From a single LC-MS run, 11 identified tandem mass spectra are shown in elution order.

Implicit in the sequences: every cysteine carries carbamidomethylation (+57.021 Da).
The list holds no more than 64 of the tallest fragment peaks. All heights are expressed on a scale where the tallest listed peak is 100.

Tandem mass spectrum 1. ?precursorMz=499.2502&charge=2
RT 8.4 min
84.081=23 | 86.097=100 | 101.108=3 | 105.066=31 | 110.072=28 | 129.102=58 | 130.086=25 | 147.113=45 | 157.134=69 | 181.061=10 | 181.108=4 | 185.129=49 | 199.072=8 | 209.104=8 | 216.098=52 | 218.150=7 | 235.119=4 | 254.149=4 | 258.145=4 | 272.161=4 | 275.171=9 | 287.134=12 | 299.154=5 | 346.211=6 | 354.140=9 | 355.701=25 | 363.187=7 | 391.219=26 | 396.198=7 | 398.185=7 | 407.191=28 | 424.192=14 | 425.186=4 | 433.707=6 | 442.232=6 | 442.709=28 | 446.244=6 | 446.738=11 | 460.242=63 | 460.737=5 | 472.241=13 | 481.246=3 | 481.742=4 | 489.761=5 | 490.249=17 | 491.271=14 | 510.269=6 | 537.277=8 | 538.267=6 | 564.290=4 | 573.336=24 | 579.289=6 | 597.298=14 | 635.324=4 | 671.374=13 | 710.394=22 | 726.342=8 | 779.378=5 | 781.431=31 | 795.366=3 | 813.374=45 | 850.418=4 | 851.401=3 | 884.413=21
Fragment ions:
84.081	imm(K-NH3)
86.097	imm(L/I)
101.108	imm(K)
110.072	imm(H)
129.102	y1-H2O
130.086	y1-NH3
147.113	y1
157.134	a2
185.129	b2
235.119	HP internal
254.149	b3-H2O
258.145	y2-H2O
272.161	b3
299.154	y5(2+)
354.140	SEH internal
363.187	y3
398.185	y7-H2O(2+)
407.191	y7(2+)
433.707	y8-H2O(2+)
442.232	y4-H2O
442.709	y8(2+)
460.242	y4
490.249	prec-H2O(2+)
510.269	a5
538.267	b5
579.289	y5-H2O
597.298	y5
726.342	y6
795.366	y7-H2O
813.374	y7
884.413	y8
Proposed sequence: LASEHPSEK - 99%
Chemical formula: C42H68N12O16 | Calculated monoisotopic mass: 996.4876 Da | Mass error: -1.8 ppm | Explained intensity: 63% | Measured neutral mass: 996.486 Da | Order not fixed by the main ion series: S7-E8
Probable co-eluting peptide: SQAHINAGAK (2+), giving b2 216.098, y2 218.150, y3 275.171, b3 287.134, y4 346.211, b4 424.192, b5 537.277, y6 573.336, y7 710.394, b8 779.378, y8 781.431, b9 850.418

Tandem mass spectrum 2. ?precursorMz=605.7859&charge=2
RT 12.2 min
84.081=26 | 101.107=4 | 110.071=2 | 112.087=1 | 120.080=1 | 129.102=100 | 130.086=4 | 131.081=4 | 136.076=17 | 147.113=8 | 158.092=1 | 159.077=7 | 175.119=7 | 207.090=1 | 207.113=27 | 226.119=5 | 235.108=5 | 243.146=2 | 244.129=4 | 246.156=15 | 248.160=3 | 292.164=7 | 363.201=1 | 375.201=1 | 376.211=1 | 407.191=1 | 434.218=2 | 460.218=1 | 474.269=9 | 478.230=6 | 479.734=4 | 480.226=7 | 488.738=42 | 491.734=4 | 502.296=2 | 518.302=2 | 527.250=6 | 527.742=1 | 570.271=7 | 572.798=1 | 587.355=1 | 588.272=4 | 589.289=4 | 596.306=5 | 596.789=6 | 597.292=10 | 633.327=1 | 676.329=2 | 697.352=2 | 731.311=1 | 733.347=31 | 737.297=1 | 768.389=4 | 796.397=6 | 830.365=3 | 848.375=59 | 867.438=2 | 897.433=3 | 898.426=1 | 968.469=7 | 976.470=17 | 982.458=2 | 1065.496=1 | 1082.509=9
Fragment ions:
84.081	imm(K-NH3)
101.107	imm(K)
112.087	imm(R-NH3)
136.076	imm(Y)
158.092	y1-NH3
175.119	y1
207.113	a2
235.108	b2
244.129	KD internal
246.156	y2
292.164	YK internal
363.201	b3
375.201	y3
407.191	YKD internal
460.218	b4-H2O
474.269	y4
478.230	b4
479.734	y9-H2O(2+)
480.226	y9-NH3(2+)
488.738	y9(2+)
570.271	y10(2+)
589.289	y5
596.789	prec-H2O(2+)
676.329	y6
733.347	y7
830.365	y8-H2O
848.375	y8
976.470	y9
Proposed sequence: AYKDGSDVEAR - 99%
Chemical formula: C50H79N15O20 | Calculated monoisotopic mass: 1209.5626 Da | Mass error: -4.4 ppm | Explained intensity: 59% | Measured neutral mass: 1209.557 Da | Order not fixed by the main ion series: none
Probable co-eluting peptide: SAADAYDKNTR (2+), giving b2 159.077, y4 518.302, y6 796.397, y7 867.438, y8 982.458

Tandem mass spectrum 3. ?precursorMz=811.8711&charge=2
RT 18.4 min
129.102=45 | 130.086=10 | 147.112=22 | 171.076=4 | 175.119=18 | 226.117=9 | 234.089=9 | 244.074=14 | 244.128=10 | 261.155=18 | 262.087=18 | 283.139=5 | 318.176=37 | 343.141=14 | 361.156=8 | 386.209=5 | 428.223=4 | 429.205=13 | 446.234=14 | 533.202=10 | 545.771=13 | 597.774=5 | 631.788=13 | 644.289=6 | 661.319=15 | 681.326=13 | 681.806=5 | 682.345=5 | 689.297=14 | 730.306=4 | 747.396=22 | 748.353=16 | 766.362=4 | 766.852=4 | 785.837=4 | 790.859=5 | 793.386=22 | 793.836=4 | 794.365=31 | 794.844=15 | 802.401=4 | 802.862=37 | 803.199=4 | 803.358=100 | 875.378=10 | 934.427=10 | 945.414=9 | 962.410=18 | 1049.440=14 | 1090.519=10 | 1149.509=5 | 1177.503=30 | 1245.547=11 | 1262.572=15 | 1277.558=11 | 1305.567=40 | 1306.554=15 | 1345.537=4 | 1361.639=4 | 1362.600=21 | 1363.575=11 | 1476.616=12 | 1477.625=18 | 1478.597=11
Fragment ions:
129.102	y1-H2O
130.086	y1-NH3
147.112	y1
234.089	a2
244.074	b2-H2O
244.128	y2-NH3
261.155	y2
262.087	b2
318.176	y3
343.141	b3-H2O
361.156	b3
428.223	y4-H2O
429.205	y4-NH3
446.234	y4
533.202	b5
545.771	y9(2+)
631.788	y11(2+)
644.289	y6-NH3
661.319	y6
681.326	y12(2+)
681.806	b12(2+)
689.297	b6
730.306	b13-NH3(2+)
748.353	y7
802.862	prec-H2O(2+)
803.358	prec-NH3(2+)
875.378	b7
934.427	y8
962.410	b8
1049.440	b9
1090.519	y9
1149.509	a10
1177.503	b10
1245.547	y11-NH3
1262.572	y11
1277.558	a11
1305.567	b11
1345.537	b12-NH3
1361.639	y12
1362.600	b12
1476.616	b13
1477.625	b13 M+1
Proposed sequence: CTVGDRWSSQQGNK - 99%
Chemical formula: C65H103N23O24S | Calculated monoisotopic mass: 1621.7267 Da | Mass error: +0.6 ppm | Explained intensity: 77% | Source protein: Intelectin-2 (ITLN2, Q8WWU7) | Position in protein: 106-119 | Measured neutral mass: 1621.728 Da | Order not fixed by the main ion series: C1-T2, G4-D5

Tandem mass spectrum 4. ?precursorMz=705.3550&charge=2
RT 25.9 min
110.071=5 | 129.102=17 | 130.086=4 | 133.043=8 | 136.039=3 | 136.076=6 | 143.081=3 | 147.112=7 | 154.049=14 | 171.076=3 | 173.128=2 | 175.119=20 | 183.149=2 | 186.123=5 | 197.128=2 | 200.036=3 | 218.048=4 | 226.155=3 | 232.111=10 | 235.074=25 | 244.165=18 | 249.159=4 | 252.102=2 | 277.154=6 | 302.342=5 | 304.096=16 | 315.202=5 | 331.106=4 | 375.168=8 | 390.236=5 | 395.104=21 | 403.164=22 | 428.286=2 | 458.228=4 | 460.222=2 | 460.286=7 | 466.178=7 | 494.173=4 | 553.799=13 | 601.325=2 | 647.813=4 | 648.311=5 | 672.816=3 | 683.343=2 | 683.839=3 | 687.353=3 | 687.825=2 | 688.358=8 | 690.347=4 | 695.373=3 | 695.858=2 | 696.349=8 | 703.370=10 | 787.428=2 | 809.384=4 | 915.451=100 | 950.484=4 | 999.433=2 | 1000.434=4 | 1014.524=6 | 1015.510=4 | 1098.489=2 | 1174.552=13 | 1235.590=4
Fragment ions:
136.076	imm(Y)
171.076	b2-H2O
175.119	y1
460.222	b4
553.799	y9(2+)
601.325	y5
688.358	y6
696.349	prec-H2O(2+)
787.428	y7
809.384	b7
950.484	y8
1235.590	b11
Proposed sequence: STDRYVSPLSER - 90%
Chemical formula: C59H96N18O22 | Calculated monoisotopic mass: 1408.6947 Da | Mass error: +0.6 ppm | Explained intensity: 15% | Measured neutral mass: 1408.695 Da | Order not fixed by the main ion series: S1-D3, P8-E11

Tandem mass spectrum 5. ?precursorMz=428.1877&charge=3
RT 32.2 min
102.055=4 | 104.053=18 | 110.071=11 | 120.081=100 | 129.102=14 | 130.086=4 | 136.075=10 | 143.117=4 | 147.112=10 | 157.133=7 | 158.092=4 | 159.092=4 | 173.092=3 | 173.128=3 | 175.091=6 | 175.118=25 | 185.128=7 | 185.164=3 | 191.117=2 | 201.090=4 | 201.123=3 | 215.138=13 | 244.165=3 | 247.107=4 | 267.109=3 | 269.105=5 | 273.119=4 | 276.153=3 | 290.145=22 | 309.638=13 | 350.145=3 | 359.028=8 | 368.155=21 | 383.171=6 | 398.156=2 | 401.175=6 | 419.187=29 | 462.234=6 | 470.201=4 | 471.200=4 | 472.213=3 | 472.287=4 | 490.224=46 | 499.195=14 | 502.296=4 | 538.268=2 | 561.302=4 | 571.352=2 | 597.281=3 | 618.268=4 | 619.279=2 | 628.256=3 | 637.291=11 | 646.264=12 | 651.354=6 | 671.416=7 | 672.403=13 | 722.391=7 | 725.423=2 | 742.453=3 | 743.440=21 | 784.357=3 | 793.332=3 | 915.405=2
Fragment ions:
102.055	imm(E)
104.053	imm(M)
110.071	imm(H)
120.081	imm(F)
158.092	y1-NH3
175.118	y1
267.109	EH internal
269.105	HM internal
350.145	b3-H2O
368.155	b3
471.200	a4
472.213	y4-H2O
490.224	y4
499.195	b4
618.268	a5
619.279	y5-H2O
628.256	b5-H2O
637.291	y5
646.264	b5
784.357	y6
793.332	b6
915.405	y7
Proposed sequence: TEHMFFDEAR - 99%
Chemical formula: C56H79N15O18S | Calculated monoisotopic mass: 1281.5448 Da | Mass error: -2.8 ppm | Explained intensity: 51% | Measured neutral mass: 1281.541 Da | Order not fixed by the main ion series: T1-H3, D7-A9

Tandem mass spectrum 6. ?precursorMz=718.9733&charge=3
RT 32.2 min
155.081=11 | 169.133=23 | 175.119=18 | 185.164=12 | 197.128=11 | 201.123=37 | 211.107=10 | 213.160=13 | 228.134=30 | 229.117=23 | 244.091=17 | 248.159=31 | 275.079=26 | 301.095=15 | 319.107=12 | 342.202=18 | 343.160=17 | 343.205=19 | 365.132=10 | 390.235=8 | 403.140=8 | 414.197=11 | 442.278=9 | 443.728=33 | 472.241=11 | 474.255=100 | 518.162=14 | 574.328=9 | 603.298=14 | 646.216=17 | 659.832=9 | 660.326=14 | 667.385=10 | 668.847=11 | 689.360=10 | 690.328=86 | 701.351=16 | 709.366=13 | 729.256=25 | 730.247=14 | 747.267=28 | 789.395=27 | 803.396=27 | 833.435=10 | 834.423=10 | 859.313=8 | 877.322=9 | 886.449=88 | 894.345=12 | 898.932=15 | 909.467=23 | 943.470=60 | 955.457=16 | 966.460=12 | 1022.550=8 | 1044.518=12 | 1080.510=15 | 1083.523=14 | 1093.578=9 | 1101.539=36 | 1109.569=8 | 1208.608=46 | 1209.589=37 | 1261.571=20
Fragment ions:
155.081	GP internal
169.133	PV-CO internal
197.128	PV internal
229.117	y4-NH3(2+)
244.091	QD internal
248.159	y2
275.079	b2
301.095	CGT-H2O internal
319.107	CGT internal
403.140	b3
443.728	y8(2+)
472.241	y9(2+)
474.255	y4
518.162	b4
603.298	y5
646.216	b5
690.328	y6
729.256	b6-H2O
730.247	b6-NH3
747.267	b6
789.395	y7
877.322	b7-NH3
886.449	y8
894.345	b7
943.470	y9
1044.518	y10
1083.523	y11-H2O
1101.539	y11
1261.571	y12
Proposed sequence: NCQDQTFCGTGPVSEPETK - 99%
Chemical formula: C87H135N25O35S2 | Calculated monoisotopic mass: 2153.8994 Da | Mass error: -0.6 ppm | Explained intensity: 59% | Source protein: Carboxypeptidase O (CPO, Q8IVL8) | Position in protein: 198-216 | Measured neutral mass: 2153.898 Da | Order not fixed by the main ion series: N1-C2, P16-E17, T18-K19

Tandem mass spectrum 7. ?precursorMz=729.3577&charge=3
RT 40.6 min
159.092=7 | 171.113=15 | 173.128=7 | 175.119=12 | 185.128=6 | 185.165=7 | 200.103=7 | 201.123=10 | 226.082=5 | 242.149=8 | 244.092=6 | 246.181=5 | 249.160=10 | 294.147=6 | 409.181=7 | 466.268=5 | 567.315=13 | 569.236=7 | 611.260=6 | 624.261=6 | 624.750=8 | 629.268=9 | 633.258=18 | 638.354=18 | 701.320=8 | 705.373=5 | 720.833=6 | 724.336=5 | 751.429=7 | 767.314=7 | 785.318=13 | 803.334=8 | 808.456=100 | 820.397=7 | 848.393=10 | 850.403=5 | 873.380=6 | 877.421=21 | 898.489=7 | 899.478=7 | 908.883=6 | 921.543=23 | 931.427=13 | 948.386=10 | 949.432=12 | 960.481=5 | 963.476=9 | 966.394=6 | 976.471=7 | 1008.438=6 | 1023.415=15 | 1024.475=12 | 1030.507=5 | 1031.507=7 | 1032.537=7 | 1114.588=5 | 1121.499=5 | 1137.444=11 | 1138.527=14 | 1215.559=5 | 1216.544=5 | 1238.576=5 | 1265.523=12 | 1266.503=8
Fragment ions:
171.113	IG internal
185.128	LA internal
242.149	QI internal
246.181	y2
409.181	b4
466.268	y4
567.315	y5
569.236	b11(2+)
611.260	b6-H2O
624.261	b12-H2O(2+)
624.750	b12-NH3(2+)
629.268	b6
633.258	b12(2+)
638.354	y6
751.429	y7
785.318	b8-H2O
803.334	b8
808.456	y8
921.543	y9
948.386	b9-H2O
966.394	b9
1023.415	b10
1137.444	b11
1265.523	b12
Proposed sequence: EAAHGYSSYGNQIGLATGYVK - 99%
Chemical formula: C97H144N26O32 | Calculated monoisotopic mass: 2185.0440 Da | Mass error: +3.3 ppm | Explained intensity: 52% | Measured neutral mass: 2185.051 Da | Order not fixed by the main ion series: E1-H4, G5-Y6, G18-Y19, V20-K21

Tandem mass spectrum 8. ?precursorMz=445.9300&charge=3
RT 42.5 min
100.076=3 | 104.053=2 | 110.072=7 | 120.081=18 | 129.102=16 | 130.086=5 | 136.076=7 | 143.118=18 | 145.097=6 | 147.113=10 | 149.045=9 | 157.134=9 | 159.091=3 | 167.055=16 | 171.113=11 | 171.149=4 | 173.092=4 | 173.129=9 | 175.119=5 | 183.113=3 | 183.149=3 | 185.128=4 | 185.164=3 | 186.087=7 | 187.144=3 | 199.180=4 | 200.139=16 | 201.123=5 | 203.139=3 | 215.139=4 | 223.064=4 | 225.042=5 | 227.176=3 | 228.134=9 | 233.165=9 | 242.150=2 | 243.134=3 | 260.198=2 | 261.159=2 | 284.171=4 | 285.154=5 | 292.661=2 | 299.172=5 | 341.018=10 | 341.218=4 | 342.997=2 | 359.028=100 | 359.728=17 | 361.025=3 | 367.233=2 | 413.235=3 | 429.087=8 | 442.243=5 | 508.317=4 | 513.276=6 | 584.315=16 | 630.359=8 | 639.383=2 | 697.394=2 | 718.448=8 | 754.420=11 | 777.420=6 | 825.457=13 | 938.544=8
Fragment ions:
110.072	imm(H)
129.102	y1-H2O
130.086	y1-NH3
143.118	a2
147.113	y1
171.113	b2
242.150	LAG internal
284.171	y2
285.154	b3
292.661	y6(2+)
299.172	ANI internal
341.218	NIL internal
413.235	y9(2+)
442.243	y4
513.276	y5
584.315	y6
639.383	b7
697.394	y7
754.420	y8
825.457	y9
938.544	y10
Proposed sequence: VANILAGIAASAHK - 99%
Chemical formula: C59H102N18O17 | Calculated monoisotopic mass: 1334.7670 Da | Mass error: +0.8 ppm | Explained intensity: 31% | Measured neutral mass: 1334.768 Da | Order not fixed by the main ion series: V1-A2, S11-A12

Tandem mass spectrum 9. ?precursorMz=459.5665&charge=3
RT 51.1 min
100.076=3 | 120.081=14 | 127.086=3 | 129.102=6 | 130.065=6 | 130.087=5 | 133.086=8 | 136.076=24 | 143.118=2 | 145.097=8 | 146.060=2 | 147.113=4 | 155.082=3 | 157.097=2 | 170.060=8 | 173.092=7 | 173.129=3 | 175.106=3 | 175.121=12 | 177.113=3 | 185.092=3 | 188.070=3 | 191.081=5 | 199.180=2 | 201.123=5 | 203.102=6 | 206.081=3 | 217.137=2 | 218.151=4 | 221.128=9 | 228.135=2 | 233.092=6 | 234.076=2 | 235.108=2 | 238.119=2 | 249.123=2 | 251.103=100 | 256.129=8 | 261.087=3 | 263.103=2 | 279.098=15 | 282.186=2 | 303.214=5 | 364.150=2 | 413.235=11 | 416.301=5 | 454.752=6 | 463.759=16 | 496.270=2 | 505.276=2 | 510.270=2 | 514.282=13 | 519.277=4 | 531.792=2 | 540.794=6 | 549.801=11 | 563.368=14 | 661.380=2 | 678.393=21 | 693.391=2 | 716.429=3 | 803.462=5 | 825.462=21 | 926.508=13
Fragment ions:
120.081	imm(F)
136.076	imm(Y)
145.097	AT-CO internal
155.082	AT-H2O internal
173.092	AT internal
175.106	TT-CO internal
175.121	y1
185.092	TT-H2O internal
203.102	TT internal
221.128	TF-CO internal
235.108	YA internal
249.123	TF internal
251.103	a2
261.087	b2-H2O
263.103	FD internal
279.098	b2
282.186	y4(2+)
303.214	y2
364.150	TFD internal
413.235	y6(2+)
416.301	y3
454.752	y7-H2O(2+)
463.759	y7(2+)
505.276	y8-H2O(2+)
514.282	y8(2+)
540.794	y9-H2O(2+)
549.801	y9(2+)
563.368	y4
678.393	y5
825.462	y6
926.508	y7
Proposed sequence: DYATTFDFLKR - 99%
Chemical formula: C64H93N15O19 | Calculated monoisotopic mass: 1375.6772 Da | Mass error: +0.3 ppm | Explained intensity: 75% | Measured neutral mass: 1375.678 Da | Order not fixed by the main ion series: D1-Y2

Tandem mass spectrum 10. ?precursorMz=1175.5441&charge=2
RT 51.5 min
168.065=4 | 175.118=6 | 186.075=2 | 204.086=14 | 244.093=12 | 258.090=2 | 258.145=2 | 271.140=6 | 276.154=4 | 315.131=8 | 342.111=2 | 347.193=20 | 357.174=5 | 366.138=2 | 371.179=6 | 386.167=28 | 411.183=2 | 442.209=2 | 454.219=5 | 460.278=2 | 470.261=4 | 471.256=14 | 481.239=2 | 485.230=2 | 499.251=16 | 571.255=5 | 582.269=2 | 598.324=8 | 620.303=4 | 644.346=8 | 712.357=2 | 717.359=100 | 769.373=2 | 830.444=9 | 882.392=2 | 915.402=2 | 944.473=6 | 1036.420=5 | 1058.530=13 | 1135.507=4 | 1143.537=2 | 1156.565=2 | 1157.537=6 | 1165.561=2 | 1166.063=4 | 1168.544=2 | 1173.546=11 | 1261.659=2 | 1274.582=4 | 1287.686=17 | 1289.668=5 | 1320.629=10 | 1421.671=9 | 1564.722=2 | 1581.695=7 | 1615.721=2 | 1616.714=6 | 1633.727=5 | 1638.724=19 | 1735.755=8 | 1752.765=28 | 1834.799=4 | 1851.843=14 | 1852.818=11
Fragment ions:
244.093	QD internal
258.090	PC internal
258.145	y2-H2O
271.140	b3
276.154	y2
315.131	AQD internal
347.193	y3
357.174	QDI internal
386.167	b4
442.209	PCIA internal
460.278	y4
471.256	a5
481.239	b5-H2O
499.251	b5
571.255	PCIAE internal
598.324	b6
620.303	y5
712.357	b7
717.359	y6
769.373	b8
830.444	y7
944.473	y8
1058.530	y9
1173.546	y10
1320.629	y11
1421.671	y12
1581.695	y13
1615.721	b15-H2O
1616.714	b15-NH3
1633.727	b15
1638.724	y14
1735.755	y15-NH3
1752.765	y15
1834.799	y16-NH3
1851.843	y16
Proposed sequence: AAQDIVNGCTFDNNLPCIAEK - 99%
Chemical formula: C98H156N28O35S2 | Calculated monoisotopic mass: 2349.0729 Da | Mass error: +0.3 ppm | Explained intensity: 75% | Measured neutral mass: 2349.074 Da | Order not fixed by the main ion series: A1-Q3, E20-K21

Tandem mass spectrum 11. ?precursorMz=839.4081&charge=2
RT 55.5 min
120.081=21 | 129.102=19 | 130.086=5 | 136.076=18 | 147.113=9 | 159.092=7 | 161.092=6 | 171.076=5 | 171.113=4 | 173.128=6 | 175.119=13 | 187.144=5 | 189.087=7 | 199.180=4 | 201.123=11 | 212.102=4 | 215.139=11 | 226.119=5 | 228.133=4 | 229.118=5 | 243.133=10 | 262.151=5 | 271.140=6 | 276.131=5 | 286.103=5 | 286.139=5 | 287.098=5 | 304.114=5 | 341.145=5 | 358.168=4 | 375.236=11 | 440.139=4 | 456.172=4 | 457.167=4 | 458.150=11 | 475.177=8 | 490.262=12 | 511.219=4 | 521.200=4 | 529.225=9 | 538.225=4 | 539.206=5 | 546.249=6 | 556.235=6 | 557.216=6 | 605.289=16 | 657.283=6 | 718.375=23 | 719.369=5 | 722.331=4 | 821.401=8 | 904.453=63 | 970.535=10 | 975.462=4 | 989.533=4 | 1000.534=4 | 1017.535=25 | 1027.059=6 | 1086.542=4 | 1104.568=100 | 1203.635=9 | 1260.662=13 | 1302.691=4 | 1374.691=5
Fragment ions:
159.092	imm(W)
161.092	a2
171.076	b2-H2O
173.128	SI-CO internal
175.119	y1
189.087	b2
201.123	SI internal
229.118	LD internal
262.151	y2
271.140	NGV internal
286.103	b3-H2O
287.098	DNG internal
304.114	b3
375.236	y3
457.167	b5-H2O
458.150	b5-NH3
475.177	b5
490.262	y4
556.235	b6-H2O
557.216	b6-NH3
605.289	y5
718.375	y6
904.453	y7
1017.535	y8
1104.568	y9
1203.635	y10
1260.662	y11
1374.691	y12
Proposed sequence: TSDNGVSIWLDDLSR - 99%
Chemical formula: C71H112N20O27 | Calculated monoisotopic mass: 1676.8006 Da | Mass error: +0.6 ppm | Explained intensity: 63% | Measured neutral mass: 1676.802 Da | Order not fixed by the main ion series: T1-S2

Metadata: Digestion of the proteins employed trypsin.